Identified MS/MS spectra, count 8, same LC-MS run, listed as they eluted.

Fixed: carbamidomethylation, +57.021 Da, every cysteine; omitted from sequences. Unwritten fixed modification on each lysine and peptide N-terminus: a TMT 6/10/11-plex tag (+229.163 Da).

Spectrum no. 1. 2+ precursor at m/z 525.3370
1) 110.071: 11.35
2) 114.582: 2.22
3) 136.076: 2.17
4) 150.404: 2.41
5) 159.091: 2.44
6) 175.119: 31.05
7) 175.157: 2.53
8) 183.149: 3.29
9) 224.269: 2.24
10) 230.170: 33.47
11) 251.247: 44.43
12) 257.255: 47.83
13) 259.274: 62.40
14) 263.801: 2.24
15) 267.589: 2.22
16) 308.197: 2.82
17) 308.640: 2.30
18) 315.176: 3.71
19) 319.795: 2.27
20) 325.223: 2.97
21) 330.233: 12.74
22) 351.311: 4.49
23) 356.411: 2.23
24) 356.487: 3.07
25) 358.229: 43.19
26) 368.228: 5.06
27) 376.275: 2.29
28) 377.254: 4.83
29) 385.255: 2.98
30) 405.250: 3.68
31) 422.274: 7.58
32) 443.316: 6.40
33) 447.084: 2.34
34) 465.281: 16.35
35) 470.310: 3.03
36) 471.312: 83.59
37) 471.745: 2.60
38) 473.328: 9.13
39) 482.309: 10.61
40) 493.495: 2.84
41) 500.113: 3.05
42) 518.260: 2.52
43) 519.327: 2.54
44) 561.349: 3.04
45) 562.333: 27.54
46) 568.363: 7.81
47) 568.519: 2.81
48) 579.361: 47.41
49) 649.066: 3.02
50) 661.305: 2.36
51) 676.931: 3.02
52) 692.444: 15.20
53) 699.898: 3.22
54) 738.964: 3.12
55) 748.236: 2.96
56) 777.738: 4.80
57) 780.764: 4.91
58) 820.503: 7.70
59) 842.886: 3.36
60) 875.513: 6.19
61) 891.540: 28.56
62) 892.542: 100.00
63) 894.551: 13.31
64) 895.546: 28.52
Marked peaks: 175.12 is y1 | 385.26 is y3 | 482.31 is y4 | 579.36 is y5 | 692.44 is y6 | 358.23 is b1 | 471.31 is b2 | 568.36 is b3 | 368.23 is y3-NH3 | 465.28 is y4-NH3 | 562.33 is y5-NH3 | 330.23 is a1 | 443.32 is a2 | 308.20 is int LPP | 405.25 is int LPPP | 230.17 is cleaved tag
Proposed sequence: QLPPPIR
Probability: 0.98
Calculated monoisotopic mass: 1048.6596 Da; Intensity explained: 43%; Bonds covered: 5 of 6; Taxon: Mytilus galloprovincialis

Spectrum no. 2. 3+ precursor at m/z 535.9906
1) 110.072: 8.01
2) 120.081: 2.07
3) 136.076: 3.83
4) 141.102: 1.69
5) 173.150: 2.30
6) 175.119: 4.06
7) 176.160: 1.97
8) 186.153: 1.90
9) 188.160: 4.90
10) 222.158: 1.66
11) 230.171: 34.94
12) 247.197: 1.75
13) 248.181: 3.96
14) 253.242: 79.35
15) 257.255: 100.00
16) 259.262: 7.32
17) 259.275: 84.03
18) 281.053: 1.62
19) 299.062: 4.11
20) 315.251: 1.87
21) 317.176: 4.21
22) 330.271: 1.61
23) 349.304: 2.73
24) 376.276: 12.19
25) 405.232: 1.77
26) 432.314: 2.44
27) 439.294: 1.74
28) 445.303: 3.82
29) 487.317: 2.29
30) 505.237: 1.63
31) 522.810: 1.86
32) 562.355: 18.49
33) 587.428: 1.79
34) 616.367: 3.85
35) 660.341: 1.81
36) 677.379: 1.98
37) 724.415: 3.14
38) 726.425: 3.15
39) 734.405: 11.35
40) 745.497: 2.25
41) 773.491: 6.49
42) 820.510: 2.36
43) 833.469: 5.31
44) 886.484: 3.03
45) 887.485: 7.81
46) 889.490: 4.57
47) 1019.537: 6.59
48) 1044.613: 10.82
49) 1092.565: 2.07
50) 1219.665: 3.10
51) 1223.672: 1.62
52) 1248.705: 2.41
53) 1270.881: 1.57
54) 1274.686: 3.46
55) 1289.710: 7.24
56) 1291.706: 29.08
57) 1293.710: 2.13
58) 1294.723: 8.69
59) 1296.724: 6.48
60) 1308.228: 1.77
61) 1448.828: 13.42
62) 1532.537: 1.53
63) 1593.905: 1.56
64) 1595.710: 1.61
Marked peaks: 376.28 is y1 | 562.36 is y2 | 677.38 is y3 | 734.41 is y4 | 833.47 is y5 | 1019.54 is y7 | 587.43 is b1 | 773.49 is b3 | 1044.61 is b6 | 522.81 is b6++ | 745.50 is a3 | 230.17 is cleaved tag
Proposed sequence: KGEVGDWK
Probability: 0.90
Calculated monoisotopic mass: 1604.9495 Da; Intensity explained: 20%; Bonds covered: 6 of 7

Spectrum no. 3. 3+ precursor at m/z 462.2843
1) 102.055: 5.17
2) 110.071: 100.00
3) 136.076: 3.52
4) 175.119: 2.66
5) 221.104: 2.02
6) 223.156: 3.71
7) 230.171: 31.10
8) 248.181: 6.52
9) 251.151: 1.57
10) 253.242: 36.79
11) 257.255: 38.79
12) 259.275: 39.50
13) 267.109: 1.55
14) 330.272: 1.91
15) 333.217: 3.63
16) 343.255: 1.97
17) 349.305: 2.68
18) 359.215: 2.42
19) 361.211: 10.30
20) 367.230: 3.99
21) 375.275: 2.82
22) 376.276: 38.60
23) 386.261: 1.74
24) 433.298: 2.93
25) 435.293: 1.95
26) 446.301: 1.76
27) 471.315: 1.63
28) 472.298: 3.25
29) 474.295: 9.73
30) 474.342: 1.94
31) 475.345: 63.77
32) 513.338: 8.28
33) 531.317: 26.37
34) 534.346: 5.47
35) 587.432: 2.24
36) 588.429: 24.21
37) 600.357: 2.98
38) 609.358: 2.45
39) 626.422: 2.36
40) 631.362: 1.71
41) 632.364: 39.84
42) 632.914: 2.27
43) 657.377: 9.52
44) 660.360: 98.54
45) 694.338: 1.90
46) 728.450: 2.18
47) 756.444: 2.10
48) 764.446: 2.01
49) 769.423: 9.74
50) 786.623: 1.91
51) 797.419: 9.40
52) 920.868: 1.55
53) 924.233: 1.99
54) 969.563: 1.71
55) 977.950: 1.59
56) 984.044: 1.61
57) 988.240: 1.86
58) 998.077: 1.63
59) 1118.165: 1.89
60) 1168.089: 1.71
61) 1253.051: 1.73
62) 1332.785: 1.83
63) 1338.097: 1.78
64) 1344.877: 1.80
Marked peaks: 376.28 is y1 | 475.35 is y2 | 588.43 is y3 | 361.21 is b1 | 474.30 is b2 | 531.32 is b3 | 660.36 is b4 | 797.42 is b5 | 333.22 is a1 | 446.30 is a2 | 632.36 is a4 | 769.42 is a5 | 223.16 is int HI-CO | 251.15 is int HI | 267.11 is int EH | 102.06 is imm(E) | 110.07 is imm(H) | 230.17 is cleaved tag
Proposed sequence: MLGEHIVK
Probability: 0.99
Calculated monoisotopic mass: 1383.8314 Da; Intensity explained: 68%; Bonds covered: 7 of 7; Taxon: Mytilus galloprovincialis

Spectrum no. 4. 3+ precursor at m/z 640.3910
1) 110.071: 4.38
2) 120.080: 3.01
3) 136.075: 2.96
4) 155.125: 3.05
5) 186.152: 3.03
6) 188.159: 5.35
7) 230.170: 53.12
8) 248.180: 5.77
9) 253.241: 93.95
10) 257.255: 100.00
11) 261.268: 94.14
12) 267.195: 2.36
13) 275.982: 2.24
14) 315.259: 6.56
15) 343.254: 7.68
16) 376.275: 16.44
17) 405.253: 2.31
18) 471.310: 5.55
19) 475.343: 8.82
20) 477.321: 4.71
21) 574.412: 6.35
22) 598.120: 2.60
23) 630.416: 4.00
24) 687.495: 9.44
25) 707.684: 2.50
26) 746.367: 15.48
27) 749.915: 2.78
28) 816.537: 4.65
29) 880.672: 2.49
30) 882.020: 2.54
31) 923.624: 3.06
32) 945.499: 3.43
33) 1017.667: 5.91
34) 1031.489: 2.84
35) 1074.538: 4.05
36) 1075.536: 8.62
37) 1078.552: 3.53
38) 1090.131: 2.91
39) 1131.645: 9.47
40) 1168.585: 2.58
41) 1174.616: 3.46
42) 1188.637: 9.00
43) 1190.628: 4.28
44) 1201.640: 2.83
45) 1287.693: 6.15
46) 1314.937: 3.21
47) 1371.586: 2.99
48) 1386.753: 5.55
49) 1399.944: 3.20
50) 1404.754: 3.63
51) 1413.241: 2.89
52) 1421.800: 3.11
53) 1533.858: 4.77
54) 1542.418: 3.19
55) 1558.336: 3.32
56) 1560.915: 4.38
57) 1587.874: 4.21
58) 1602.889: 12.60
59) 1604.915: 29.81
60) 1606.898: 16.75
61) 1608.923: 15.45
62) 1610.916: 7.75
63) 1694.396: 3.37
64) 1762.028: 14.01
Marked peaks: 376.28 is y1 | 475.34 is y2 | 574.41 is y3 | 687.50 is y4 | 816.54 is y5 | 343.25 is b1 | 471.31 is b2 | 746.37 is b4 | 315.26 is a1 | 230.17 is cleaved tag
Proposed sequence: LQCDKEIVVK
Probability: 0.90
Calculated monoisotopic mass: 1918.1530 Da; Intensity explained: 19%; Bonds covered: 8 of 9

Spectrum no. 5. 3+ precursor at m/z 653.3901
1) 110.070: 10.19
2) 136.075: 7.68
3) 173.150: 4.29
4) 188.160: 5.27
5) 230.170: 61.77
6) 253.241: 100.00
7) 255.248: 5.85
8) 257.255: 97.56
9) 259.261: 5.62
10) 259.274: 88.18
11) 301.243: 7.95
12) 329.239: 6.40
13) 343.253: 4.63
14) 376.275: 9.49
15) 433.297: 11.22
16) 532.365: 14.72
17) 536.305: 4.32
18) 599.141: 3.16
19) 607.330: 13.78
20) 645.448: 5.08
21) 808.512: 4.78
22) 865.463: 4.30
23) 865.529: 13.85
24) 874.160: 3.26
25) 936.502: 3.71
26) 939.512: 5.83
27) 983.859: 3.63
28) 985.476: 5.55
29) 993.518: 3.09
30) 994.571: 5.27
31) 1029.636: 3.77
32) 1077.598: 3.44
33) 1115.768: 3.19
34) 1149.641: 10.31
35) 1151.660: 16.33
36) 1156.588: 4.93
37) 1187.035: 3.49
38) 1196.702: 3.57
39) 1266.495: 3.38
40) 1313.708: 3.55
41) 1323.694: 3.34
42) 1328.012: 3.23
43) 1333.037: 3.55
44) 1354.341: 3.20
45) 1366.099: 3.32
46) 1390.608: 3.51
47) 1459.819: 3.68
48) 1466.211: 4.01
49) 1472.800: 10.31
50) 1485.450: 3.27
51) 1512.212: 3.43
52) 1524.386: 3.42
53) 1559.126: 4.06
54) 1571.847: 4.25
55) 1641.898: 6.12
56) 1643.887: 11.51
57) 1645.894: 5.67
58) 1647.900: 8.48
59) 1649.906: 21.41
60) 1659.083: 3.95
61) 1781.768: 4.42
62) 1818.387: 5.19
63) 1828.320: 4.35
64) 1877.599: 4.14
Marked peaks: 376.28 is y1 | 433.30 is y2 | 532.37 is y3 | 645.45 is y4 | 808.51 is y5 | 865.53 is y6 | 994.57 is y7 | 329.24 is b1 | 607.33 is b3 | 1313.71 is b7 | 301.24 is a1 | 136.08 is imm(Y) | 230.17 is cleaved tag
Proposed sequence: VYDKEGYIVGK
Probability: 0.90
Calculated monoisotopic mass: 1957.1493 Da; Intensity explained: 23%; Bonds covered: 9 of 10; Taxon: Mytilus galloprovincialis

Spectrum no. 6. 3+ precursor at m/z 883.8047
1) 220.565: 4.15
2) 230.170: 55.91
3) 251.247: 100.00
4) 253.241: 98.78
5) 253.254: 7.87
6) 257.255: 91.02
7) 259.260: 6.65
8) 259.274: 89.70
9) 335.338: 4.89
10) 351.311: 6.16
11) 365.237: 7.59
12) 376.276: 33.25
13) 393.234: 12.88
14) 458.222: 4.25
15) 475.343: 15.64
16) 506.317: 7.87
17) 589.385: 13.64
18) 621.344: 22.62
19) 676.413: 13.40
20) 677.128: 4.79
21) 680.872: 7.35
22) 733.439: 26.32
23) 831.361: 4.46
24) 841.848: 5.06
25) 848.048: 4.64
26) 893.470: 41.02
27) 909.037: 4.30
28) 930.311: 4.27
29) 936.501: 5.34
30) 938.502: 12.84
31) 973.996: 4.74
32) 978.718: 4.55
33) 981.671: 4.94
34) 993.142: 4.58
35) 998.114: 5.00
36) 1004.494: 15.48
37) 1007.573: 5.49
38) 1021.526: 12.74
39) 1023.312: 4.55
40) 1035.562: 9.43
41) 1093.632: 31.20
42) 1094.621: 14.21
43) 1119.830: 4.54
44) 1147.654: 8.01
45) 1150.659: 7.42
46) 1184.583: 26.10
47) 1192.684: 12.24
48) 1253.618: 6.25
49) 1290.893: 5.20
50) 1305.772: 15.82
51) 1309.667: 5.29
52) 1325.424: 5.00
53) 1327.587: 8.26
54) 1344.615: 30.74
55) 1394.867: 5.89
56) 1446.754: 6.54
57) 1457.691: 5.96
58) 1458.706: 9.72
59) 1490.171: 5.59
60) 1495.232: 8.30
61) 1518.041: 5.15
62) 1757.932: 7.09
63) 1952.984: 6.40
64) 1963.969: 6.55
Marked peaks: 376.28 is y1 | 475.34 is y2 | 589.39 is y3 | 676.41 is y4 | 733.44 is y5 | 893.47 is y6 | 1021.53 is y7 | 1184.58 is y8 | 1344.62 is y9 | 1457.69 is y10 | 393.23 is b1 | 506.32 is b2 | 621.34 is b3 | 1093.63 is b5 | 1192.68 is b6 | 1305.77 is b7 | 1004.49 is y7-NH3 | 1327.59 is y9-NH3 | 365.24 is a1 | 230.17 is cleaved tag | 1458.71 is y10 M+1
Proposed sequence: YIDKDVICYQCGSNVK
Probability: 0.99
Calculated monoisotopic mass: 2648.3911 Da; Intensity explained: 40%; Bonds covered: 14 of 15; Taxon: Mytilus galloprovincialis

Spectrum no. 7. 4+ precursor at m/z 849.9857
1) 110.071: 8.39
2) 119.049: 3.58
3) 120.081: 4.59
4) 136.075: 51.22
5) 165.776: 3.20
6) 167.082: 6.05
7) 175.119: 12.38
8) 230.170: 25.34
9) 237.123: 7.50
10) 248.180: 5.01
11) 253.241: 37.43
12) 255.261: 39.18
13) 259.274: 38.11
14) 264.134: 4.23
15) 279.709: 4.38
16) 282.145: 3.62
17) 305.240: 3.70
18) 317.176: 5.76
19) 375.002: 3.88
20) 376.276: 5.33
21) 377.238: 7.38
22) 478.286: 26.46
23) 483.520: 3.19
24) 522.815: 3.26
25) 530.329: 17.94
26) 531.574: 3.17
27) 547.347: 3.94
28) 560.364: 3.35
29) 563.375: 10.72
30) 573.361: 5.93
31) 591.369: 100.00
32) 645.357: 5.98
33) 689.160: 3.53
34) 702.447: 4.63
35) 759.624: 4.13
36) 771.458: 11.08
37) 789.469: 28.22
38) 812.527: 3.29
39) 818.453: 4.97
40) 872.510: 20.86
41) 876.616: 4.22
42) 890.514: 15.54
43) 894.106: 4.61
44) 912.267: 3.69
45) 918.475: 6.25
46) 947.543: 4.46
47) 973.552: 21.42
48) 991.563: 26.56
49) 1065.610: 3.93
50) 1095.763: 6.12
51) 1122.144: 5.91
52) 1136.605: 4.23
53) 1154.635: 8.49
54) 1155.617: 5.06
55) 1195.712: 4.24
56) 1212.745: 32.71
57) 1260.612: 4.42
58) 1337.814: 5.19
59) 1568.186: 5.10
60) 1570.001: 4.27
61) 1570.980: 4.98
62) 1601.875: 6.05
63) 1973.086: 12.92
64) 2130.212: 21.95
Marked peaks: 175.12 is y1 | 530.33 is y4 | 645.36 is y5 | 1212.75 is y8 | 1570.00 is y9 | 2130.21 is y15 | 1065.61 is y15++ | 1122.14 is y16++ | 377.24 is b1 | 478.29 is b2 | 591.37 is b3 | 789.47 is b5 | 890.51 is b6 | 991.56 is b7 | 1154.64 is b8 | 1195.71 is y8-NH3 | 573.36 is b3-H2O | 771.46 is b5-H2O | 872.51 is b6-H2O | 973.55 is b7-H2O | 563.38 is a3 | 120.08 is imm(F) | 136.08 is imm(Y) | 230.17 is cleaved tag
Proposed sequence: FTLPTTTYIGGSETEKPLKDIIER
Probability: 0.99
Calculated monoisotopic mass: 3395.9161 Da; Intensity explained: 62%; Bonds covered: 13 of 23; Taxon: Mytilus galloprovincialis

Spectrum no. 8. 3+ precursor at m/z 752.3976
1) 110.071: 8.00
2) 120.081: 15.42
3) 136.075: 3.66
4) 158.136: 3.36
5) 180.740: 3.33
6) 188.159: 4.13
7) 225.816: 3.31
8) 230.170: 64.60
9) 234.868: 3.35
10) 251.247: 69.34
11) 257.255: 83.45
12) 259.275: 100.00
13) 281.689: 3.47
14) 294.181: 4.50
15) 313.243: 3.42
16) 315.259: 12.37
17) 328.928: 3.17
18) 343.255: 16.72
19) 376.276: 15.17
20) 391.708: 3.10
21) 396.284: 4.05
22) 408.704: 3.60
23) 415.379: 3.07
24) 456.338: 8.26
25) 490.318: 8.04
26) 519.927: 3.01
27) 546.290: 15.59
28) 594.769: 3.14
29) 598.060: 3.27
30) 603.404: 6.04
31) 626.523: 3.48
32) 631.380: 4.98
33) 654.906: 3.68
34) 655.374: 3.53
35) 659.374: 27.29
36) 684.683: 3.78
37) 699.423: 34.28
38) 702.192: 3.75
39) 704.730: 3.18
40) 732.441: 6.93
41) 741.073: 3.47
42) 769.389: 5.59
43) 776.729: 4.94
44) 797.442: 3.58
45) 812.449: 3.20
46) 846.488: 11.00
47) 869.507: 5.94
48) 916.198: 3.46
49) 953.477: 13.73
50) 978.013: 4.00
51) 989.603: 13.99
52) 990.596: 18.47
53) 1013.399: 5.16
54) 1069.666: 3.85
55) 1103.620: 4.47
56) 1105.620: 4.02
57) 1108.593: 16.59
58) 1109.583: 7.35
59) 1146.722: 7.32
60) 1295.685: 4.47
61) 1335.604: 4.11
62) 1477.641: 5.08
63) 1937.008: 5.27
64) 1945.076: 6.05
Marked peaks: 376.28 is y1 | 769.39 is y4 | 953.48 is y6 | 546.29 is b3 | 659.37 is b4 | 869.51 is b6 | 631.38 is a4 | 120.08 is imm(F) | 136.08 is imm(Y) | 230.17 is cleaved tag
Proposed sequence: QGMLPLTFANPSDYDK
Probability: 0.90
Calculated monoisotopic mass: 2254.1710 Da; Intensity explained: 23%; Bonds covered: 6 of 15; Taxon: Mytilus galloprovincialis

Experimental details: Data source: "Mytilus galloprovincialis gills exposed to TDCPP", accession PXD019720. Sample source (organism): Mytilus galloprovincialis. Protease used: trypsin. Instrument used: LTQ Orbitrap Elite.